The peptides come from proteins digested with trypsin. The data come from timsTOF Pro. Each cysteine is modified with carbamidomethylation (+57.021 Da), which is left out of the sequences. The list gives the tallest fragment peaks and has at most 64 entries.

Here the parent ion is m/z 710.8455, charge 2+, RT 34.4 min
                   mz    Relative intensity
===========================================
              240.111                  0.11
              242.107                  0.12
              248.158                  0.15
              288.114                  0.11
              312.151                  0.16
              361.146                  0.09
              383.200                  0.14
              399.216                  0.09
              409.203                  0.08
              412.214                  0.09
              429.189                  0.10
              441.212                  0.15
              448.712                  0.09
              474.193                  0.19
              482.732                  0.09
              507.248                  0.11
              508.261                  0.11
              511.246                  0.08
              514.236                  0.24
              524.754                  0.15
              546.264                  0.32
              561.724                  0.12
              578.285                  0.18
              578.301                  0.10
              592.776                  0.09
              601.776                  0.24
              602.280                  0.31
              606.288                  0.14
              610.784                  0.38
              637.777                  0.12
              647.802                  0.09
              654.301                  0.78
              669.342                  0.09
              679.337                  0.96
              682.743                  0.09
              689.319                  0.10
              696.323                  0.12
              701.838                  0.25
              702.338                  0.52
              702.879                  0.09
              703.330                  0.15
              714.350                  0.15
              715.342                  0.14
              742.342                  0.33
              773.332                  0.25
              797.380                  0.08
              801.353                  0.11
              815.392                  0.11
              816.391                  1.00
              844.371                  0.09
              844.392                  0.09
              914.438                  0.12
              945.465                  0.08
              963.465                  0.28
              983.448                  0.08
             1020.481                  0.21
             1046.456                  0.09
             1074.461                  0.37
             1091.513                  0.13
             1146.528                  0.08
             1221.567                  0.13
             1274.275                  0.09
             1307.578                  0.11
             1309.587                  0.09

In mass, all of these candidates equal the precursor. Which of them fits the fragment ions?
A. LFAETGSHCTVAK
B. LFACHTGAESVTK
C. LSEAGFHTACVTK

Option C, LSEAGFHTACVTK. For the b and y ions, the match counts are 4 for A, 3 for B and 13 for C.

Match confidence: 99%
Fragment ions: 248.16: y2 | 288.11: SEA internal | 312.15: b3-H2O | 448.71: b9-H2O 2+ | 507.25: y4 | 546.26: y10 2+ | 578.30: y5 | 601.78: y11-H2O 2+ | 602.28: y11-NH3 2+ | 610.78: y11 2+ | 654.30: y12 2+ | 679.34: y6 | 701.84: prec-H2O 2+ | 702.34: prec-NH3 2+ | 714.35: a7 | 742.34: b7 | 816.39: y7 | 914.44: b9 | 945.47: y8-H2O | 963.47: y8 | 1020.48: y9 | 1046.46: a10 | 1074.46: b10 | 1091.51: y10 | 1307.58: y12